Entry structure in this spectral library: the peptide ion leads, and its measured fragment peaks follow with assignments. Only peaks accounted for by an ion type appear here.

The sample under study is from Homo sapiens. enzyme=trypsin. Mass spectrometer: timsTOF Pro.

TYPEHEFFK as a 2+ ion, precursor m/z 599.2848
237.126 : 0.300 a2
364.163 : 0.157 internal PEH
441.247 : 0.083 y3
493.204 : 0.238 internal PEHE
543.218 : 0.113 internal EHEF
640.276 : 0.124 internal PEHEF
689.340 : 0.161 y5-H2O
707.350 : 0.483 y5
787.342 : 0.184 internal PEHEFF
836.389 : 0.124 y6
904.385 : 0.078 b7
933.447 : 1.000 y7
1197.564 : 0.859 p
Certainty: 99%

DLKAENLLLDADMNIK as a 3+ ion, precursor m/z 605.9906
302.096 : 0.065 internal DAD
432.154 : 0.068 internal ADMN
505.279 : 0.083 y4
557.297 : 0.192 b5
620.316 : 0.222 y5
654.308 : 0.077 b6-NH3
671.333 : 0.583 b6
691.332 : 0.276 y6
767.393 : 0.303 b7-NH3
784.413 : 0.526 b7
806.372 : 1.000 y7
897.506 : 0.106 b8
919.453 : 0.576 y8
Certainty: 99%

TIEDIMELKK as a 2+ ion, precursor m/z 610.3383
344.182 : 0.046 b3
388.298 : 0.106 y3
441.204 : 0.079 b4-H2O
494.263 : 0.186 y8-H2O 2+
499.324 : 0.045 y4-H2O
517.329 : 0.056 y4
648.377 : 0.193 y5
761.456 : 0.231 y6
876.483 : 0.467 y7
987.510 : 0.217 y8-H2O
1005.521 : 1.000 y8
1118.614 : 0.063 y9
Certainty: 99%

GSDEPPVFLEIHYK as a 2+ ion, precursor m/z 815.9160
242.079 : 0.018 b3-H2O
245.079 : 0.012 internal DE
260.088 : 0.026 b3
294.182 : 0.015 internal PPV
310.180 : 0.029 y2
342.130 : 0.032 internal DEP
371.120 : 0.033 b4-H2O
389.131 : 0.065 b4
447.237 : 0.054 y3
468.175 : 0.020 b5-H2O
486.185 : 0.057 b5
503.289 : 0.011 internal FLEI
560.320 : 0.035 y4
573.324 : 0.033 y9 2+
677.364 : 0.021 y11-H2O 2+
677.867 : 0.025 y11-NH3 2+
682.315 : 0.031 b7
683.375 : 0.041 internal PPVFLE
686.371 : 0.011 y11 2+
689.361 : 0.051 y5
802.446 : 0.068 y6
829.372 : 0.010 b8
949.510 : 0.055 y7
1048.575 : 0.032 y8
1145.629 : 0.224 y9
1184.585 : 0.011 b11
1242.689 : 1.000 y10
1630.805 : 0.136 p
Certainty: 99%

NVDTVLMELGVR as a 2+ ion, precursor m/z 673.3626
329.149 : 0.065 b3
412.183 : 0.113 b4-H2O
430.193 : 0.090 b4
444.289 : 0.031 y4
501.272 : 0.036 a5
511.253 : 0.119 b5-H2O
529.265 : 0.065 b5
573.339 : 0.144 y5
642.345 : 0.027 b6
704.383 : 0.340 y6
817.460 : 0.797 y7
916.533 : 0.293 y8
1017.569 : 0.338 y9
1114.585 : 0.053 y10-H2O
1132.600 : 1.000 y10
1231.683 : 0.026 y11
Certainty: 99%